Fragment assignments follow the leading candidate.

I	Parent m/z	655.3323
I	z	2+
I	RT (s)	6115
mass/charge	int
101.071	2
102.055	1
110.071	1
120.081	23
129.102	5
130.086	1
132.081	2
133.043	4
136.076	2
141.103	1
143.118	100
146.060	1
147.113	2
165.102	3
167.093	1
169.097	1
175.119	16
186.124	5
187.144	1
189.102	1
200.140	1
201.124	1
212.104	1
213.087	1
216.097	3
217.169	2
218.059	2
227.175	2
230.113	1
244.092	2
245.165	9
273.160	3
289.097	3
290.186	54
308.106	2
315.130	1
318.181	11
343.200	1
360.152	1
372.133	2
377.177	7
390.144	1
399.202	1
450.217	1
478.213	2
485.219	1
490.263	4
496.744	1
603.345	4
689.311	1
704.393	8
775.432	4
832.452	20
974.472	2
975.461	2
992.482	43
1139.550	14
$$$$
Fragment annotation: imm F = 120.08, imm C(cam) = 133.04, a1 = 143.12, y1 = 175.12, IS internal = 201.12, GAT-H2O internal = 212.10, C(cam)G internal = 218.06, LI internal = 227.18, GAT internal = 230.11, C(cam)GA internal = 289.10, a2 = 290.19, FC(cam) internal = 308.11, b2 = 318.18, GATL internal = 343.20, y3-NH3 = 360.15, y3 = 377.18, C(cam)GAT internal = 390.14, a3 = 450.22, b3 = 478.21, y4 = 490.26, y9++ = 496.74, y5 = 603.35, b6-H2O = 689.31, y6 = 704.39, y7 = 775.43, y8 = 832.45, y9-H2O = 974.47, y9-NH3 = 975.46, y9 = 992.48, y10 = 1139.55
Peptide candidates:
1. (cam)-LFC(cam)GATLISDR (0.80)
2. another sequence or form (0.20)

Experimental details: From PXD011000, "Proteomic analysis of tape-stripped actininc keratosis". The origin of the sample is Homo sapiens. Experimental condition: material: skin stratum corneum (tape strip); clinical group: normal skin. Digestion protease: trypsin. Fragment spectra were generated by HCD and measured on Q Exactive.